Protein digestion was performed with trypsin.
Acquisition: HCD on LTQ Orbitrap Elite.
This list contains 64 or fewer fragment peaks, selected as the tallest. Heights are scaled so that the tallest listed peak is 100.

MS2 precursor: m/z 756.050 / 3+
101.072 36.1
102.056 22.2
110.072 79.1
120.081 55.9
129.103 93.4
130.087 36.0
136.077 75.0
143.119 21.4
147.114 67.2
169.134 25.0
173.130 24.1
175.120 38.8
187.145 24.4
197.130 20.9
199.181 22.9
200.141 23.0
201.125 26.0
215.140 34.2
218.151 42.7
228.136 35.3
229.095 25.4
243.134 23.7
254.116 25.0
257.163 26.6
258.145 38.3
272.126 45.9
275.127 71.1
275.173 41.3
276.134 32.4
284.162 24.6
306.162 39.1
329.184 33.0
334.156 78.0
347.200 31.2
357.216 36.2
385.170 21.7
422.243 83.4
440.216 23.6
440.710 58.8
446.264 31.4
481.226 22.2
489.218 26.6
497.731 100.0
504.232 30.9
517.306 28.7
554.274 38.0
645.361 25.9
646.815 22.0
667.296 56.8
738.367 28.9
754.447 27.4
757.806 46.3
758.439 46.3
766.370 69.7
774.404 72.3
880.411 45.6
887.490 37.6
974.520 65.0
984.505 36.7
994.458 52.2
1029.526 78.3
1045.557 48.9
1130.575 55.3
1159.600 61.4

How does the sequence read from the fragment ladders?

The precursor appears at m/z 756.050 with charge 3+; its neutral mass is 2265.128 Da.

The y-ion series, read from the C-terminus, with a start of 19.018 (water plus a proton):
y1 147.114: +128.096 = K
y2 218.151: +71.037 = A
y4 446.264: +228.113 = a gap consistent with D + L/I, or E + V, or M + P
y5 517.306: +71.042 = A
y6 645.361: +128.055 = Q
y7 774.404: +129.043 = E
y8 887.490: +113.086 = L/I
y9 974.520: +87.030 = S
y10 1045.557: +71.037 = A
y11 1159.600: +114.043 = N
Subtracting the last y ion from MH+: 1106.54 = an open gap

From the N-terminus, the b series, with one proton (1.007) as its origin:
b2 275.127: +274.120 = maybe H + H
b4 504.232: +229.105 = a gap consistent with Q + T
b5 667.296: +163.064 = Y
b6 766.370: +99.074 = V
b7 880.411: +114.041 = N
b8 994.458: +114.047 = N

Given the precursor mass, the b ion at 994.458 and the y ion at 1159.600 break bonds that are 113.08 apart: L/I

From these steps alone: [274.120][229.105]YVNNLNASLEQA[228.113]AK. L is written for L/I.

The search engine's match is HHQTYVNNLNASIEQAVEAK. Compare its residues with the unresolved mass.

- HH: calculated 274.118, observed 274.120
- QT: calculated 229.106, observed 229.105
- VE: calculated 228.111, observed 228.113
Calculated mass 2265.114 Da; observed 2265.128 Da.

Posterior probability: 99%
Assigned peaks:
101.072 → imm Q
102.056 → imm E
110.072 → imm H
129.103 → y1-H2O
130.087 → y1-NH3
136.077 → imm Y
147.114 → y1
200.141 → y2-H2O
201.125 → y2-NH3
215.140 → int. IE-CO
218.151 → y2
228.136 → int. NL
229.095 → int. NN
243.134 → int. IE
275.127 → b2
329.184 → y3-H2O
334.156 → b5^2+
440.710 → b7^2+
446.264 → y4
489.218 → b8-NH3^2+
497.731 → b8^2+
504.232 → b4
517.306 → y5
554.274 → b9^2+
645.361 → y6
646.815 → b11^2+
667.296 → b5
738.367 → b13-NH3^2+
766.370 → b6
774.404 → y7
880.411 → b7
887.490 → y8
974.520 → y9
994.458 → b8
1045.557 → y10
1159.600 → y11